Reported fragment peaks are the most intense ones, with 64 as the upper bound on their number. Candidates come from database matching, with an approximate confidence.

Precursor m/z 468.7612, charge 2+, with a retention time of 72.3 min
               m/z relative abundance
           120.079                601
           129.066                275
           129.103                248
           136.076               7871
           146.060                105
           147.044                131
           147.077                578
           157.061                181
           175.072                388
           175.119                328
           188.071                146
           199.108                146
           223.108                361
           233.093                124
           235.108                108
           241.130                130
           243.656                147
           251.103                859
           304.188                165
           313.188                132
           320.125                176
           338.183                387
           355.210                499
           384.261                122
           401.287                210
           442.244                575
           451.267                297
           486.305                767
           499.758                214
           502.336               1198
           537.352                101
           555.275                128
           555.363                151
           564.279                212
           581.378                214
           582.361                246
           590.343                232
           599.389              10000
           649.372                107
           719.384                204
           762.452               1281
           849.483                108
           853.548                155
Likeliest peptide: SSYPTRLI (0.99)
Modified residues: none; Formula: C42H69N11O13; Precursor mass error: +0.2 ppm; Intensity explained: 80%; Bond coverage: 5 of 7; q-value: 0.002; Neutral mass: 935.508 Da; Order not shown by the fragments: R6-I8
Peak annotations: 136.076 imm. Y; 147.077 a2; 157.061 b2-H2O; 175.072 b2; 199.108 PT internal; 223.108 SY-CO internal; 233.093 SY-H2O internal; 251.103 SY internal; 320.125 b3-H2O; 355.210 PTR internal; 384.261 y3-NH3; 401.287 y3; 502.336 y4; 581.378 y5-H2O; 582.361 y5-NH3; 599.389 y5; 762.452 y6; 849.483 y7

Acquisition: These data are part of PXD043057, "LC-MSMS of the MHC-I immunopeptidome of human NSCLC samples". In terms of species, the sample is from Homo sapiens. Sample conditions: material: lung tumor tissue; clinical group: non-small cell lung carcinoma; extract: MHC class I immunoprecipitation (W6/32), eluted peptides. The spectra come from peptides that were not subjected to protease digestion. MS/MS acquired on orbitrap.